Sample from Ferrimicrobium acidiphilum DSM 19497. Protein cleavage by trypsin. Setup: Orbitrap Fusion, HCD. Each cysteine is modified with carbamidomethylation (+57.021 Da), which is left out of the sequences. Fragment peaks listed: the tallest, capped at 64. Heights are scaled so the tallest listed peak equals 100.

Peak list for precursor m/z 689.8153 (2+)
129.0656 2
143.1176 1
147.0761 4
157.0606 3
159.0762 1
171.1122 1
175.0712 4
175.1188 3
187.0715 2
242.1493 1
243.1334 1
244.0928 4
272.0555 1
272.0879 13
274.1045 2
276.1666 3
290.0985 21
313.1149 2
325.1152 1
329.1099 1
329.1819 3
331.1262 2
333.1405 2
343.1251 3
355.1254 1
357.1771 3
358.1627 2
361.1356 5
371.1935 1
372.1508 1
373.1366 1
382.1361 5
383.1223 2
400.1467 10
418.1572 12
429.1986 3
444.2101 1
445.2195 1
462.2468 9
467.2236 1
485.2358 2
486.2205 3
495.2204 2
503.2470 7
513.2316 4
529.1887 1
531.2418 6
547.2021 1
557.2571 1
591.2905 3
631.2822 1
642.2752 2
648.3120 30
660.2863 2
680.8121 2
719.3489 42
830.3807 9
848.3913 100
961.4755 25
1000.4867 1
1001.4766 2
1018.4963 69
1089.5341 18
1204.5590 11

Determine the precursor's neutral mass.
Mass (neutral) 1377.616 Da, computed as (m/z − 1.00728) × 2.

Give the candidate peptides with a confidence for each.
{"SSDAGIEAGEWTR": "very strong"}

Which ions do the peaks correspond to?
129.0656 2 int. AG
143.1176 1 int. GI-CO
147.0761 4 a2
157.0606 3 b2-H2O
159.0762 1 int. DA-CO
171.1122 1 int. GI
175.0712 4 b2
175.1188 3 y1
187.0715 2 int. DA
242.1493 1 int. AGI
243.1334 1 int. IE
244.0928 4 int. DAG
272.0555 1 ?
272.0879 13 b3-H2O
274.1045 2 int. SDA
276.1666 3 y2
290.0985 21 b3
313.1149 2 ?
325.1152 1 ?
329.1099 1 ?
329.1819 3 ?
331.1262 2 int. SDAG
333.1405 2 a4
343.1251 3 b4-H2O
355.1254 1 ?
357.1771 3 int. DAGI
358.1627 2 ?
361.1356 5 b4
371.1935 1 int. AGIE
372.1508 1 ?
373.1366 1 ?
382.1361 5 ?
383.1223 2 ?
400.1467 10 b5-H2O
418.1572 12 b5
429.1986 3 ?
444.2101 1 ?
445.2195 1 y3-NH3
462.2468 9 y3
467.2236 1 ?
485.2358 2 ?
486.2205 3 ?
495.2204 2 ?
503.2470 7 a6
513.2316 4 b6-H2O
529.1887 1 ?
531.2418 6 b6
547.2021 1 ?
557.2571 1 ?
591.2905 3 y4
631.2822 1 y5-NH3
642.2752 2 b7-H2O
648.3120 30 y5
660.2863 2 b7
680.8121 2 p-H2O++
719.3489 42 y6
830.3807 9 y7-H2O
848.3913 100 y7
961.4755 25 y8
1000.4867 1 y9-H2O
1001.4766 2 y9-NH3
1018.4963 69 y9
1089.5341 18 y10
1204.5590 11 y11

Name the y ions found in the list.
y1, y2, y3, y4, y5, y6, y7, y8, y9, y10 and y11.

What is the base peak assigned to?
m/z 848.3913 corresponds to y7, i.e. the last 7 residues (EAGEWTR), charge 1+.

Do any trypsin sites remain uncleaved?
The peptide contains none.